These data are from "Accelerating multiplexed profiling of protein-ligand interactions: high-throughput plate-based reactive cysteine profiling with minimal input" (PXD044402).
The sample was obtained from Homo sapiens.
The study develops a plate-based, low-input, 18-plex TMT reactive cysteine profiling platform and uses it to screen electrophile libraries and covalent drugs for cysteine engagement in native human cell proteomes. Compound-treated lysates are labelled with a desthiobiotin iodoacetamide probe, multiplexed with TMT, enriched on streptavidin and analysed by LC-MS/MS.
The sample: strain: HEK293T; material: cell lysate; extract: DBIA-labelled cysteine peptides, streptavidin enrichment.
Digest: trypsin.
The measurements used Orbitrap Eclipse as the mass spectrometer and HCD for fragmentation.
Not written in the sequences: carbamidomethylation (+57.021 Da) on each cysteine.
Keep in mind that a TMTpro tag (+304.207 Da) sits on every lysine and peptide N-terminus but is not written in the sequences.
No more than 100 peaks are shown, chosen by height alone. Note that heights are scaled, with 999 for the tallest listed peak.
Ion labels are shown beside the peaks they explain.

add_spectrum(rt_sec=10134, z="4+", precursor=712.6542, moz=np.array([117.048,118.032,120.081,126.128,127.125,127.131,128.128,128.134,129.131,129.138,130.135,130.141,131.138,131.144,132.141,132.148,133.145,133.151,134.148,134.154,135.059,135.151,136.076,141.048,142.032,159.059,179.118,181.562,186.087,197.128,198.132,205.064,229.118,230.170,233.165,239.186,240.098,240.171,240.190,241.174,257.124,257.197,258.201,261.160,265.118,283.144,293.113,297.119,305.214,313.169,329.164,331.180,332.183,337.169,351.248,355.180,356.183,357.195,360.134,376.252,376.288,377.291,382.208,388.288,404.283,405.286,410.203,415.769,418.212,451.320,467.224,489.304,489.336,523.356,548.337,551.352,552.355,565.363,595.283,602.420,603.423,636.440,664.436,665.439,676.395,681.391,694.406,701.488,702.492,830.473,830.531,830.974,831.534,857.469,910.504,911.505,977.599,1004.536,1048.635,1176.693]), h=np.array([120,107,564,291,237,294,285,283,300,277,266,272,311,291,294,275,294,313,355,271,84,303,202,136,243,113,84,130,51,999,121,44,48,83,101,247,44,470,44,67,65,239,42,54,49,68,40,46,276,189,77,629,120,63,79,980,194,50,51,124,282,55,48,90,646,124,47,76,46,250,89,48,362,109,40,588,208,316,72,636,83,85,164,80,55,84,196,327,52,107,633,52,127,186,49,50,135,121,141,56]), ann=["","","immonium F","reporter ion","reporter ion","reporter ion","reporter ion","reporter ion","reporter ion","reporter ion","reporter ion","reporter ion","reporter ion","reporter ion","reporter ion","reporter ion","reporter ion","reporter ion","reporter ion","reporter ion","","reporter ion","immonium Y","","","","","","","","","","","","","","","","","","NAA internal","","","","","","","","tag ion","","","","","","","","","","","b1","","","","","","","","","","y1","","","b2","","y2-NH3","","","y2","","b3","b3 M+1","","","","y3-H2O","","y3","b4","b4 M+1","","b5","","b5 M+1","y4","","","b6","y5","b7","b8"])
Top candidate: AIIVEFAQQGLNAALFYENK
Reliability: 99%
Bond coverage: 13 of 19
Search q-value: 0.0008
From protein: Eukaryotic translation initiation factor 5B (EIF5B, O60841)
Protein positions: 793-812
Species: Homo sapiens
Stretches of unproven order: Q9-L15